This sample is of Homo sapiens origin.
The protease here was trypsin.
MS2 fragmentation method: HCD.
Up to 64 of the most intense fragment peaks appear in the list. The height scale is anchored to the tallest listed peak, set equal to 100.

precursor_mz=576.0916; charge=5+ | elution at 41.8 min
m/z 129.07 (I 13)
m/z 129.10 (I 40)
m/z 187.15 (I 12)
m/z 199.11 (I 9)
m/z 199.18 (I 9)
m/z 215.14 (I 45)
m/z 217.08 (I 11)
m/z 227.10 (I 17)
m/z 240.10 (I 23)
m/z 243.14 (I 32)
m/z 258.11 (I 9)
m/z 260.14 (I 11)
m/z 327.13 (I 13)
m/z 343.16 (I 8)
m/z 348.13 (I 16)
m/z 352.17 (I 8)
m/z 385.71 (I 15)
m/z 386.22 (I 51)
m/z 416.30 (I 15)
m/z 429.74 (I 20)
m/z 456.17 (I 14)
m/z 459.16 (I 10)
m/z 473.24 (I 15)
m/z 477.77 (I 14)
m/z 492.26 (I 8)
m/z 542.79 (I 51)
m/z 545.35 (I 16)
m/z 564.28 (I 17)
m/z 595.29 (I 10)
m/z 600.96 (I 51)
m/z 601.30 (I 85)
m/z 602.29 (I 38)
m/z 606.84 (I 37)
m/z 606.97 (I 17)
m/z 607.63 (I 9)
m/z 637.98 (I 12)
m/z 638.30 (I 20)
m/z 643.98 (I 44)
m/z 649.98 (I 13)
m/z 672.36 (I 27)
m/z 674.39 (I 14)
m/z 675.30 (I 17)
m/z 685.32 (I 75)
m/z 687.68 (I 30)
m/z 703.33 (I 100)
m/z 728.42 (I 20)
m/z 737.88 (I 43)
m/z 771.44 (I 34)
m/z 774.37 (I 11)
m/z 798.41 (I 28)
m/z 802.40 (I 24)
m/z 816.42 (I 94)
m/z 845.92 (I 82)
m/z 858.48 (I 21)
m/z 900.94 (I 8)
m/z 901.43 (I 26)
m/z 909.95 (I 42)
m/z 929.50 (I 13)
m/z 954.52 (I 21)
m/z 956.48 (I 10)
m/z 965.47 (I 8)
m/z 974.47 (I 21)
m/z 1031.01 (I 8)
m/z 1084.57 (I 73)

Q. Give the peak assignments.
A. y3 416.30, y4 545.35, y5 674.39, y6 771.44, y6 2+ 386.22, y7 858.48, y7 2+ 429.74, y9 1084.57, y9 2+ 542.79, y10 2+ 606.84, y11 2+ 672.36, y12 2+ 737.88, y12 3+ 492.26, y13 2+ 802.40, y14 2+ 845.92, y14 3+ 564.28, y15 2+ 909.95, y15 3+ 606.97, y16 2+ 974.47, y16 3+ 649.98, y17 2+ 1031.01, y17 3+ 687.68, b4 473.24, b5 602.29, b6 703.33, b6 2+ 352.17, b7 816.42, b8 929.50, y1-H2O 129.10, y15-H2O 2+ 900.94, y15-NH3 2+ 901.43, y16-H2O 2+ 965.47, b6-H2O 685.32, b6-H2O 2+ 343.16, b7-H2O 798.41, internal TI-CO 187.15, internal PE-CO 199.11, internal TI 215.14, internal SE 217.08, internal PE 227.10, internal EQ-H2O 240.10, internal LE 243.14, internal EQ 258.11, internal MK 260.14, internal SEM 348.13

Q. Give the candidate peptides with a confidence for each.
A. KTNEETILEQSEMMKPESPEEIRK
How sure: almost certain, 99%

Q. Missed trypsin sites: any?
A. 2, after K1 and R23.

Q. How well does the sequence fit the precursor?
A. Taking 576.0861 as the calculated m/z, the error equals +9.5 ppm.

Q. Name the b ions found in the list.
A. b4, b5, b6, b7 and b8.

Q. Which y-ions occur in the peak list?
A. y3, y4, y5, y6, y7, y9, y10, y11, y12, y13, y14, y15, y16 and y17.